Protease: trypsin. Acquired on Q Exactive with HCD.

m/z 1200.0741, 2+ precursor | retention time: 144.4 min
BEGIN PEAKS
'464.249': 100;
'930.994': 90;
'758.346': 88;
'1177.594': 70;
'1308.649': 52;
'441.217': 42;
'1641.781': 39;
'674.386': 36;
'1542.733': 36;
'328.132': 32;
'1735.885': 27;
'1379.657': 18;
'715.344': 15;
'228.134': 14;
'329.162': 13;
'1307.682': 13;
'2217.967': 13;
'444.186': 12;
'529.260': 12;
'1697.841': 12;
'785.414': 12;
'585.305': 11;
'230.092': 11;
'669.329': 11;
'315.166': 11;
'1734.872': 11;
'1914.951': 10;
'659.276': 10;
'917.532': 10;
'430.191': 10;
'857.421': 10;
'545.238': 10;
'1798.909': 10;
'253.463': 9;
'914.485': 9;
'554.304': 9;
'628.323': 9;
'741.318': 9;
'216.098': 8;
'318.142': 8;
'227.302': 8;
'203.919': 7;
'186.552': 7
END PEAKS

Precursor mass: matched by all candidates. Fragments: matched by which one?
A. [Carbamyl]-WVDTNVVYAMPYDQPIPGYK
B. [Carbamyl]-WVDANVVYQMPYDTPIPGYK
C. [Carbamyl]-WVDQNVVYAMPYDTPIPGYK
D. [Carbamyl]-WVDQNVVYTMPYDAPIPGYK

Choice A ([Carbamyl]-WVDTNVVYAMPYDQPIPGYK). b and y ions that find a matching peak: 14 for A, 5 for B, 6 for C and 6 for D.

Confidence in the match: 0.90
Peak annotations: {"464.249": "y4", "674.386": "y6", "1177.594": "y10", "1308.649": "y11", "1379.657": "y12", "1542.733": "y13", "1641.781": "y14", "230.092": "b1", "329.162": "b2", "444.186": "b3", "545.238": "b4", "659.276": "b5", "758.346": "b6", "857.421": "b7", "785.414": "y7-NH3", "741.318": "b6-NH3", "216.098": "int. TN", "315.166": "int. TNV", "318.142": "int. PGY", "430.191": "int. VDTN"}